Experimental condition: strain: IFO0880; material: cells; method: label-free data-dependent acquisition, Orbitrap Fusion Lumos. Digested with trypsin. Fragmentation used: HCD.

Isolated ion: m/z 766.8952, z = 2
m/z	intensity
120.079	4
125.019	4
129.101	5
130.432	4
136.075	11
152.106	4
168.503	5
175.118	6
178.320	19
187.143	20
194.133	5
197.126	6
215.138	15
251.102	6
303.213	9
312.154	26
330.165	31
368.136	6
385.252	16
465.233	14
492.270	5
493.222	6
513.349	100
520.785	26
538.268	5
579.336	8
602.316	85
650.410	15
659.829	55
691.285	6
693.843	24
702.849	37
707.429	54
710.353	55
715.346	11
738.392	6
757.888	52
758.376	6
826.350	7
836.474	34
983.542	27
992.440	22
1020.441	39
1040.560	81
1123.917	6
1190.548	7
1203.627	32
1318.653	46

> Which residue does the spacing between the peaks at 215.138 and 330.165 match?
The peaks are 115.027 apart, matching aspartate (D) with residue mass 115.027.

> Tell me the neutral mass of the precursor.
Computed: 1531.776 Da. Method: (m/z − 1.00728) × 2.

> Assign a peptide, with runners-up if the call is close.
LTDYGFEGHPLRK [secure, 99%]

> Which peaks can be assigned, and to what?
120.079 imm(F)
129.101 y1-H2O
136.075 imm(Y)
187.143 a2
197.126 b2-H2O
215.138 b2
303.213 y2
312.154 b3-H2O
330.165 b3
492.270 y8++
513.349 y4
520.785 y9++
602.316 y10++
650.410 y5
659.829 y11++
693.843 b12++
707.429 y6
710.353 y12++
757.888 precursor-H2O++
758.376 precursor-NH3++
836.474 y7
983.542 y8
992.440 a9
1020.441 b9
1040.560 y9
1203.627 y10
1318.653 y11

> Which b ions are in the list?
b2, b3, b9 and b12.